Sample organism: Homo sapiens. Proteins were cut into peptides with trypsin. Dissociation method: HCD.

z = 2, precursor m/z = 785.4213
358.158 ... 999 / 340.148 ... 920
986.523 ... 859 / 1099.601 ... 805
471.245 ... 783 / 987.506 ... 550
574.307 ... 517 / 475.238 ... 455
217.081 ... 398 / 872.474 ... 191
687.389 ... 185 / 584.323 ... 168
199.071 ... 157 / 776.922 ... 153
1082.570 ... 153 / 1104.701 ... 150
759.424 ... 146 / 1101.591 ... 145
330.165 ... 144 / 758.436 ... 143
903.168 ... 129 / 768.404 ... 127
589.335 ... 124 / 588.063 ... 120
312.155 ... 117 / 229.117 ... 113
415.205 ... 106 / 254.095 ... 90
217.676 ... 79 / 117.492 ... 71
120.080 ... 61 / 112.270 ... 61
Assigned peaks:
475.238	y3
574.307	y4
687.389	y5
758.436	y6
872.474	y7
986.523	y8
1099.601	y9
229.117	b2
358.158	b3
471.245	b4
584.323	b5
1082.570	y9-NH3
340.148	b3-H2O
330.165	a3
776.922	prec-NH3++
199.071	int SE-H2O
217.081	int SE
Putative peptide: [Acetyl]-VSEIINNAIVHYR [0.99]
Modified residues: acetylation on the N-terminus; Matched intensity: 78%; Cleavages seen: 9 of 12; Species: Homo sapiens; Residues the ladder does not order: V1-S2, H11-R13